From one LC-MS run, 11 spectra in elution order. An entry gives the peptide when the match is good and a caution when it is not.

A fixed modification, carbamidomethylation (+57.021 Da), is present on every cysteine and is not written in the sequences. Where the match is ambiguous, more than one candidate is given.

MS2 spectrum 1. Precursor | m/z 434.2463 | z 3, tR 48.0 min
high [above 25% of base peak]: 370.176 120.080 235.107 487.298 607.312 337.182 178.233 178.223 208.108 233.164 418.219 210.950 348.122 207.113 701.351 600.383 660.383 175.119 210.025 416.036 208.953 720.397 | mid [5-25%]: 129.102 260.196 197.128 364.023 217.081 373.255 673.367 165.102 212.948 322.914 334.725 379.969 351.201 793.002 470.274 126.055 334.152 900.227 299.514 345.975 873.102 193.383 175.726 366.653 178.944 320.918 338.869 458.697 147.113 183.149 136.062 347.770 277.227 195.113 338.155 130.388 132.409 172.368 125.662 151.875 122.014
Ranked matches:
#1 FRNPWINVVR (prob. 0.90)
Peak identities: F immonium (120.08), y1 (175.12), y3 (373.26), b3 (418.22), y4-NH3 (470.27), y4 (487.30), y5 (600.38), b5 (701.35)

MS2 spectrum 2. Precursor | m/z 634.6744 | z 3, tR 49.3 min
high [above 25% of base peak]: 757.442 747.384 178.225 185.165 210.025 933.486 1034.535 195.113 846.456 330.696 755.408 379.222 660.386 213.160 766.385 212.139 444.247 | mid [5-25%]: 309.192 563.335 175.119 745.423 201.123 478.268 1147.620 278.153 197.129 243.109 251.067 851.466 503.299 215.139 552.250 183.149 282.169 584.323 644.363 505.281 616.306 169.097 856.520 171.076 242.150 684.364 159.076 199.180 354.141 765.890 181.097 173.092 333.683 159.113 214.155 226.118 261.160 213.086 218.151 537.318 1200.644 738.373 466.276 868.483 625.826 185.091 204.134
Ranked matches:
#1 VIQQNTALTSVNQNLMK (prob. 0.99)
Peak identities: a2 (185.17), b2 (213.16), y2 (278.15), y4 (505.28), y5-NH3 (616.31), b6 (684.36), b7-NH3 (738.37), y6 (747.38), b7 (755.41), y7 (846.46), b8-NH3 (851.47), b8 (868.48), y8 (933.49), y9 (1034.54), y10 (1147.62), y11-H2O (1200.64)

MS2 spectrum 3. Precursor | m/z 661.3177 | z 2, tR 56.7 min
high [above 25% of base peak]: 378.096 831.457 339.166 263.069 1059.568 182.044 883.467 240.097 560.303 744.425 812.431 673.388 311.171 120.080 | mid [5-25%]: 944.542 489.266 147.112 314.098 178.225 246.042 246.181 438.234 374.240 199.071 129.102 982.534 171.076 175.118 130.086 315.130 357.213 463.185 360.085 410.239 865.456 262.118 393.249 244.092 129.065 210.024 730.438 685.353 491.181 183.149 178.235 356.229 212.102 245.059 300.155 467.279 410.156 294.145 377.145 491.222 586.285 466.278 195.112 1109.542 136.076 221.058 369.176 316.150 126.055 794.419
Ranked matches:
#1 DM(ox)DLSALADQVK (prob. 0.99)
Peak identities: y1-H2O (129.10), y1-NH3 (130.09), y1 (147.11), b2-CH4SO (199.07), internal DQ (244.09), b2-H2O (245.06), y2 (246.18), b2 (263.07), internal LAD (300.16), b3-CH4SO (314.10), internal ADQ (315.13), internal DLS (316.15), y3-H2O (356.23), y3-NH3 (357.21), b3-H2O (360.09), y3 (374.24), b3 (378.10), a4 (463.19), y4 (489.27), b4 (491.18), y5 (560.30), y6 (673.39), y7 (744.43), y8 (831.46), y9 (944.54), y10 (1059.57)

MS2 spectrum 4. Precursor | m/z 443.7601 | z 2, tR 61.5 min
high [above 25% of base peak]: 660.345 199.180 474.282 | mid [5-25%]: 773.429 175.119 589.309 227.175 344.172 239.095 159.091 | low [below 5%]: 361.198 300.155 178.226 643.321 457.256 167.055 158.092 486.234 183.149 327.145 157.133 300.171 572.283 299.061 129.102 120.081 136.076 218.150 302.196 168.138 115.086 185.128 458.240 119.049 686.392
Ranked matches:
#1 LIADLWR (prob. 0.95)
Peak identities: internal IA-CO (157.13), y1-NH3 (158.09), W immonium (159.09), y1 (175.12), internal IA (185.13), a2 (199.18), b2 (227.18), internal IAD (300.16), internal LW (300.17), y2-NH3 (344.17), y2 (361.20), y3-NH3 (457.26), y3 (474.28), internal ADLW (486.23), y4-NH3 (572.28), y4 (589.31), y5-NH3 (643.32), y5 (660.35), y6 (773.43)

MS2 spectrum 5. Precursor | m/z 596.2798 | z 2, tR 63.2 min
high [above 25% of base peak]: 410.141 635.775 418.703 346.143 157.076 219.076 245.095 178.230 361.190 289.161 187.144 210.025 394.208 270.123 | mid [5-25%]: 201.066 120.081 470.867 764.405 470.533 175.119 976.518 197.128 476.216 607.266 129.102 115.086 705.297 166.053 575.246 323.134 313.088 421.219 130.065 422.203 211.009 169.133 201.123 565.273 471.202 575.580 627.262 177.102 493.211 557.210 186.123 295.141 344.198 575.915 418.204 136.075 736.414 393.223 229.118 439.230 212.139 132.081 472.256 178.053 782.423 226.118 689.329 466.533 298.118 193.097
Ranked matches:
#1 QPGGVPVFPM(ox)M(ox) (prob. 0.90)
Peak identities: F immonium (120.08), y1 (166.05), b2 (226.12), y2 (313.09), b4-NH3 (323.13), y3-CH4SO (346.14), y3 (410.14), b5-H2O (421.22), b5-NH3 (422.20), b5 (439.23), y4-CH4SO (493.21), y4 (557.21), y6-CH4SO (689.33), b8-H2O (764.41), b8 (782.42)

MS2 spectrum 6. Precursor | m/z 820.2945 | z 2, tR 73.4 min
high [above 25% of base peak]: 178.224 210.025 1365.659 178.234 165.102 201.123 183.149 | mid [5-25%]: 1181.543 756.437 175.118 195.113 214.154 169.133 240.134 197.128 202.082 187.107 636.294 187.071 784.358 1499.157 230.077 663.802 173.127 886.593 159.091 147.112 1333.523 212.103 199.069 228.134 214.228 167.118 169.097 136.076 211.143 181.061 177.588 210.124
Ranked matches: none found

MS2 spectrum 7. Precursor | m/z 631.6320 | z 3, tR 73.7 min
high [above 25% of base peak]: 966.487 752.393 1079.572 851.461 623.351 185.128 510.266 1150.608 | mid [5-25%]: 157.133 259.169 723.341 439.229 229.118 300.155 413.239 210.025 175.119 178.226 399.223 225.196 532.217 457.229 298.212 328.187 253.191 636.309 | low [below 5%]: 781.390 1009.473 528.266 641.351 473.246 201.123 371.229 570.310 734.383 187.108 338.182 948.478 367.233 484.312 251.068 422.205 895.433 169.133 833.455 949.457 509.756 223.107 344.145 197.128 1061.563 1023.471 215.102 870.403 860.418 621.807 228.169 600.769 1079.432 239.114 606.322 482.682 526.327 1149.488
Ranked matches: no peptide assigned
Some peaks fit a peptide that may have been co-isolated: LALDVEIATYR (2+, m/z 632.35): y1 (175.12), b2 (185.13), b3 (298.21), y2 (338.18), b4 (413.24), y3 (439.23), y4 (510.27), y5 (623.35), b6 (641.35), y6 (752.39), y7 (851.46), y8 (966.49), y9 (1079.57), y10 (1150.61)

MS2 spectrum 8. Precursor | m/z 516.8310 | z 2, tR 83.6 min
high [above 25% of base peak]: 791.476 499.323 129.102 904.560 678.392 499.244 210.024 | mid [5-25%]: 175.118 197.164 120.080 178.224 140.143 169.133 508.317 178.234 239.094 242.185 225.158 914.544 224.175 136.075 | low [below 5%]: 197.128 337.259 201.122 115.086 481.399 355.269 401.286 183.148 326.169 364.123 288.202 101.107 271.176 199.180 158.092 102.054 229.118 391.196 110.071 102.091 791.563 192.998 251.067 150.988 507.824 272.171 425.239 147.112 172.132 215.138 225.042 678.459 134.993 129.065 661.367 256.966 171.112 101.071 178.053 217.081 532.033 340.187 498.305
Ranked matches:
#1 KLLYNLLR (prob. 0.95)
Peak identities: a1 (101.11), Y immonium (136.08), y1-NH3 (158.09), y1 (175.12), b2-H2O (224.18), b2-NH3 (225.16), b2 (242.19), y2-NH3 (271.18), y2 (288.20), b3-H2O (337.26), b3 (355.27), internal LYN (391.20), y3 (401.29), y4-NH3 (498.31), prec-H2O 2+ (507.82), prec-NH3 2+ (508.32), y5-NH3 (661.37), y5 (678.39), y6 (791.48), y7 (904.56)

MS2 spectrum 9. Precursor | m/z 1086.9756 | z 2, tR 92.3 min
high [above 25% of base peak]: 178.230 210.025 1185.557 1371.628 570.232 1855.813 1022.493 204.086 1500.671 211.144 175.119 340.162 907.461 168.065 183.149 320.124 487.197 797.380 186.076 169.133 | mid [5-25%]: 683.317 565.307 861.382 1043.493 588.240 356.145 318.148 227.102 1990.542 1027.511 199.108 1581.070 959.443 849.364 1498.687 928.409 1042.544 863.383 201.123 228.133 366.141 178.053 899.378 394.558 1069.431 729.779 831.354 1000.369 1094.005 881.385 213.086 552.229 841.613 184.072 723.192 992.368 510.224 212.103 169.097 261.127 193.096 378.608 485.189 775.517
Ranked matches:
#1 LGM(ox)PEEEWYDVQDYLNR (prob. 0.95)
Peak identities: y1 (175.12), b3 (318.15), internal PEE (356.15), internal PEEE (485.19), y4 (565.31), y7 (907.46), y14 2+ (928.41), y8 (1022.49), y9 (1185.56), y10 (1371.63), y11 (1500.67), y14 (1855.81)

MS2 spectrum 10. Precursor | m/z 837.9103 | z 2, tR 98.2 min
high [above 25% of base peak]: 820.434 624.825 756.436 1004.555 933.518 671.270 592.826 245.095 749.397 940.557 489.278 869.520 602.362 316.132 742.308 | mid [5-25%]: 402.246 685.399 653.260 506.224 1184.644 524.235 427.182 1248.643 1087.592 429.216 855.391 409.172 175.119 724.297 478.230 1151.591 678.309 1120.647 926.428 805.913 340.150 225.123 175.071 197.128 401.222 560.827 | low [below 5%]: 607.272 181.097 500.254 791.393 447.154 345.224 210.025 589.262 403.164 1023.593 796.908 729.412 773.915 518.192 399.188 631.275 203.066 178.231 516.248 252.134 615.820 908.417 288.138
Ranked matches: unidentified

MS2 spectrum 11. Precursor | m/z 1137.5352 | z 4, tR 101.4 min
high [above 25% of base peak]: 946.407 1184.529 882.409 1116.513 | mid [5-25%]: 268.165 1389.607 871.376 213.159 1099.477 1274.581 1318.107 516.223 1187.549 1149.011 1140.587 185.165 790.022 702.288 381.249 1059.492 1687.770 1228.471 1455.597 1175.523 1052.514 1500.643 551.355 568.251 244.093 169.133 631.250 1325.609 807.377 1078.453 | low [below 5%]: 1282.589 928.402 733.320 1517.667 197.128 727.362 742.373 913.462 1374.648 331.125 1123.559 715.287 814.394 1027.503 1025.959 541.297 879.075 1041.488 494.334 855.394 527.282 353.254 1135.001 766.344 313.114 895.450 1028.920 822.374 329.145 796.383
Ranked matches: not identified

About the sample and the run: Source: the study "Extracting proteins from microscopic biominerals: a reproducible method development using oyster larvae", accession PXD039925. Sample organism: Magallana hongkongensis. Experimental condition: material: larval shell; time: larva. Digestion was done with trypsin. How were the spectra acquired? On Orbitrap Fusion Lumos, using HCD.